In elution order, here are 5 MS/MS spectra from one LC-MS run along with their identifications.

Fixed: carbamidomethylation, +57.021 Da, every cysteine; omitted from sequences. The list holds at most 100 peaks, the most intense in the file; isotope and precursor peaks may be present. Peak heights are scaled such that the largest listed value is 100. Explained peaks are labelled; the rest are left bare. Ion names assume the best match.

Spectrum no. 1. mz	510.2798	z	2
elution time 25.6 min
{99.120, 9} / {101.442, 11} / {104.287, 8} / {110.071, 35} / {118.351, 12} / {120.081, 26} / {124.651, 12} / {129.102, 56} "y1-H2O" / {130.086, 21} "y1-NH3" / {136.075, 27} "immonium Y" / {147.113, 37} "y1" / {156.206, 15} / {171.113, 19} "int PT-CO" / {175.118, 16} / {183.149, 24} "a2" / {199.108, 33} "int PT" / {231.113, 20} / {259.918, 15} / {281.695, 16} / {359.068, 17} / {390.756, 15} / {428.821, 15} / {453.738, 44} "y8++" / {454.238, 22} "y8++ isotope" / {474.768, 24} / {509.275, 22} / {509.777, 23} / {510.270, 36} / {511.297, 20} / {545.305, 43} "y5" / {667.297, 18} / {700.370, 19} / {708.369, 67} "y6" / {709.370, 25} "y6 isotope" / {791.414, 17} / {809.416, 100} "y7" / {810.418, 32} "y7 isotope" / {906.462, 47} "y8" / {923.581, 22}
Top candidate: LPTYLNGNK
Match confidence: 0.99
Protein match: GDP-mannose pyrophosphatase (Fjoh_2220, A5FHR2)
Protein positions: 70-78
Neutral mass: 1018.545 Da
Order taken from the database: L5-N8

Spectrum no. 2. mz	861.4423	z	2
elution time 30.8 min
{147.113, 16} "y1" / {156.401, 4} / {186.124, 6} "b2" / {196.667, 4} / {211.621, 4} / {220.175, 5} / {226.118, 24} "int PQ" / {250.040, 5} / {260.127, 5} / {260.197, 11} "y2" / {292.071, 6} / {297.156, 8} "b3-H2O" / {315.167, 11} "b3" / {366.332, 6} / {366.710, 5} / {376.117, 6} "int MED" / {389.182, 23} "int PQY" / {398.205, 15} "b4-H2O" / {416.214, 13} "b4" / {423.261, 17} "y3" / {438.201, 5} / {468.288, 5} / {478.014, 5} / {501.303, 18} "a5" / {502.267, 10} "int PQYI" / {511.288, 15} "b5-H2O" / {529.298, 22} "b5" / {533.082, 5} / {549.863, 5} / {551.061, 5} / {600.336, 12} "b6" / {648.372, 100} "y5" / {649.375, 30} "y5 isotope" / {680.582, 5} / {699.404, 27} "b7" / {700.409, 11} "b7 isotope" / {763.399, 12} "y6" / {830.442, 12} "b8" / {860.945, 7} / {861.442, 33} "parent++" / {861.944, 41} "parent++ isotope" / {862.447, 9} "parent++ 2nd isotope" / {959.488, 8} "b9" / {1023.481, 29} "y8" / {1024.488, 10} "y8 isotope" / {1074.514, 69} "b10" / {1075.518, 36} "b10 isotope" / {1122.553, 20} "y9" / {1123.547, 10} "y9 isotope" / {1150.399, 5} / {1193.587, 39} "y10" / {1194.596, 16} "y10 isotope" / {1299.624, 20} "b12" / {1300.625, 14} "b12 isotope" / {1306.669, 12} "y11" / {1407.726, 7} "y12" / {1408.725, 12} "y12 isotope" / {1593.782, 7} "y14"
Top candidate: KGETIAVMEDPQYIK
Match confidence: 0.99
Protein match: Efflux transporter, RND family, MFP subunit (Fjoh_4463, A5FBF0)
Protein positions: 113-127
Neutral mass: 1720.870 Da
Order taken from the database: P11-Q12

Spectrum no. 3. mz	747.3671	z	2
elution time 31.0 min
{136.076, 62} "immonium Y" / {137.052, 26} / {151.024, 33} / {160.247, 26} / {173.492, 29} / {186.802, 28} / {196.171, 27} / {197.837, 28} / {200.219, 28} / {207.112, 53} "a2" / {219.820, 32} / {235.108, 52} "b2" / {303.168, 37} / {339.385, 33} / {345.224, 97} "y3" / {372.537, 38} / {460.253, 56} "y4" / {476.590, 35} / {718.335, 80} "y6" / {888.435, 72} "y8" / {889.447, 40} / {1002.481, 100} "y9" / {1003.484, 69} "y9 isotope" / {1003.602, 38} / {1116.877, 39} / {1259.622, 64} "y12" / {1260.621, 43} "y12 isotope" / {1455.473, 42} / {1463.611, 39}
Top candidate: YASGINGIEEDGIR
Match confidence: 0.90
Protein match: YD repeat protein (Fjoh_0606, A5FMC0)
Protein positions: 621-634
Neutral mass: 1492.720 Da
Order taken from the database: Y1-A2, S3-I5, G7-I8, G12-R14

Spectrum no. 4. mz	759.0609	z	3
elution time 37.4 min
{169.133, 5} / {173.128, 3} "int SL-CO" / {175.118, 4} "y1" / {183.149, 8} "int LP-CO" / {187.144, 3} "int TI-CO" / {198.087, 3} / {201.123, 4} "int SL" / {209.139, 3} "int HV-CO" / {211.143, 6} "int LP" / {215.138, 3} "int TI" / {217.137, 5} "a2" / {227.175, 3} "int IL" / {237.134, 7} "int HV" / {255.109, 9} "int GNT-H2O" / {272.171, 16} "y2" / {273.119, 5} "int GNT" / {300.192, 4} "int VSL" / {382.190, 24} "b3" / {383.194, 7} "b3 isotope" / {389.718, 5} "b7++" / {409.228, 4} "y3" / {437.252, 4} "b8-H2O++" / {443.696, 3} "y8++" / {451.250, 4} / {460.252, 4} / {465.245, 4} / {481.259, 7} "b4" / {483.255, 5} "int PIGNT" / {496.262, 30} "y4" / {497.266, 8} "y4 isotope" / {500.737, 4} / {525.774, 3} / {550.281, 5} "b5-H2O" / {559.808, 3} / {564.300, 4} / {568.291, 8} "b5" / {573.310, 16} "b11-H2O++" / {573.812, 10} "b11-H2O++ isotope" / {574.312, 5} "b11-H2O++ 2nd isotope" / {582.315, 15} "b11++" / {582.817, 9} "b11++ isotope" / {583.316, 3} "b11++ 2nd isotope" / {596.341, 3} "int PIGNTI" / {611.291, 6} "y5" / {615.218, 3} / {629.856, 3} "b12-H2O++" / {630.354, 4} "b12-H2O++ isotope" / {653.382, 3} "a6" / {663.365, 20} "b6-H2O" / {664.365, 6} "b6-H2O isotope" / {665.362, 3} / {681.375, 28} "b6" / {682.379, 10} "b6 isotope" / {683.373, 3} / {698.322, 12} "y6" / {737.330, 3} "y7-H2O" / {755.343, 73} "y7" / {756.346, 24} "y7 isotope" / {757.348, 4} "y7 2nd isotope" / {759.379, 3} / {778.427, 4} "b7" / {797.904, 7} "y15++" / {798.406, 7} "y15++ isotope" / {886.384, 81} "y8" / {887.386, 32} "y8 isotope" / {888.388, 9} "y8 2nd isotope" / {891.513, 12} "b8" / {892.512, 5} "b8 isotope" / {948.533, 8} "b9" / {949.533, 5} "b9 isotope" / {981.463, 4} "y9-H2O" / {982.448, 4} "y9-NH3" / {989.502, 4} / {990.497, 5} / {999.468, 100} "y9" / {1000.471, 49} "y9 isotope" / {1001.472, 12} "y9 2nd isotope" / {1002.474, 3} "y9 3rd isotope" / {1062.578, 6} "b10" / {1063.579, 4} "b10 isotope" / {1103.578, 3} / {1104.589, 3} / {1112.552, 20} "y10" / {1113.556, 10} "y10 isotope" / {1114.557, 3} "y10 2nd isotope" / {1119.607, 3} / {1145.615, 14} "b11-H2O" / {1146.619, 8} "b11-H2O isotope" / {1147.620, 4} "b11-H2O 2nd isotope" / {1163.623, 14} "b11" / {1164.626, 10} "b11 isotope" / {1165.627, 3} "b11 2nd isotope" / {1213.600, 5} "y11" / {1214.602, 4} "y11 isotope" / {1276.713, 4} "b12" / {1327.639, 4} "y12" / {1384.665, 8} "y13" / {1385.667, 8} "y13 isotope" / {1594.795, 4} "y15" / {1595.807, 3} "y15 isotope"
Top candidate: IMHVSLPIGNTILMGSDSHPR
Match confidence: 0.99
Protein match: 3-demethylubiquinone-9 3-methyltransferase (Fjoh_1711, A5FJ79)
Protein positions: 54-74
Neutral mass: 2274.161 Da
Order taken from the database: I1-H3

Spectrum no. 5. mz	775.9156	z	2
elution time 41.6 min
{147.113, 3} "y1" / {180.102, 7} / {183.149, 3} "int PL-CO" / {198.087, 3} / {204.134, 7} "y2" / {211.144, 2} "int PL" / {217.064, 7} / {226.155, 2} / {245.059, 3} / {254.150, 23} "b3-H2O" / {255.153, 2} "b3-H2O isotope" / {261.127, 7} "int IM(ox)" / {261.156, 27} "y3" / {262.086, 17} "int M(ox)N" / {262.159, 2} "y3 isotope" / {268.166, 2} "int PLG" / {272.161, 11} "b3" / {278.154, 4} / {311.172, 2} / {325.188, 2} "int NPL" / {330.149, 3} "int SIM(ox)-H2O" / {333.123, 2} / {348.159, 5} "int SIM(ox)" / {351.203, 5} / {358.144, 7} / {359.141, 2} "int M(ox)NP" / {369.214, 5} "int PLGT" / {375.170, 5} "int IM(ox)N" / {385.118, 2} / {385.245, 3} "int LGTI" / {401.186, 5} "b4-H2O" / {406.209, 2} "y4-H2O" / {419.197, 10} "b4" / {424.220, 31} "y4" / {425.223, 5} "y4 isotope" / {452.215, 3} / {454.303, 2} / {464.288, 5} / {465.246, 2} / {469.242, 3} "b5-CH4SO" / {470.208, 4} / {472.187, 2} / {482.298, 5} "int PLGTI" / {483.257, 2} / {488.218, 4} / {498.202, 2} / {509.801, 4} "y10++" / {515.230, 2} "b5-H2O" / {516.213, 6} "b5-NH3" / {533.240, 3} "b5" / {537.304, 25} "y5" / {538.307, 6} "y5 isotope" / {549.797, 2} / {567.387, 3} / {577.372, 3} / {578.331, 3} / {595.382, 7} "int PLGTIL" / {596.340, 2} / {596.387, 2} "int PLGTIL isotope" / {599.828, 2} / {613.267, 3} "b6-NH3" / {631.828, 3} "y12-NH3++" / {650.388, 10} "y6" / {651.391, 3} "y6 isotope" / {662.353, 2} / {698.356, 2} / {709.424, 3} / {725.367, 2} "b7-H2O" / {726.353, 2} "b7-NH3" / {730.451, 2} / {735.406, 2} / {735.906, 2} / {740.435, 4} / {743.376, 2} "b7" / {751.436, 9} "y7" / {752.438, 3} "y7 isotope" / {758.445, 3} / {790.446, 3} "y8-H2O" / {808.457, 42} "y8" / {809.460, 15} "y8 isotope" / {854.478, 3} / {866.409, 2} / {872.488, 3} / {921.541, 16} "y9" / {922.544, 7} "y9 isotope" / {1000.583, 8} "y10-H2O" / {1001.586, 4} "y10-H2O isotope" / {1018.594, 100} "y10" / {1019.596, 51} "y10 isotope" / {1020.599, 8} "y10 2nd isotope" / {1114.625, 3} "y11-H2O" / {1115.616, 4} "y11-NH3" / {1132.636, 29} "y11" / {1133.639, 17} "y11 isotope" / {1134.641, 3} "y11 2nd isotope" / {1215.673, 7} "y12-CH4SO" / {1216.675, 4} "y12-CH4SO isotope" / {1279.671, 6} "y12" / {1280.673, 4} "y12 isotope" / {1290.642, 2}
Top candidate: ASIM(ox)NPLGTILYGGK
Match confidence: 0.99
Protein match: Hypothetical lipoprotein (Fjoh_0823, A5FLQ8)
Protein positions: 505-519
Neutral mass: 1549.817 Da
Order taken from the database: A1-I3

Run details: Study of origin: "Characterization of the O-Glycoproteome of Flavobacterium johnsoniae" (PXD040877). Material from Flavobacterium johnsoniae UW101 was analysed. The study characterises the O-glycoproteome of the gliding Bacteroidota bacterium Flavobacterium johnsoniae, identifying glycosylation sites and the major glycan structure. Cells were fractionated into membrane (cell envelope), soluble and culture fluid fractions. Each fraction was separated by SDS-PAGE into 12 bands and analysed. Recorded for this sample: strain: UW101; extract: SDS-PAGE gel bands, trypsin digest. The protease here was trypsin. Analysis was carried out on Orbitrap Fusion Lumos.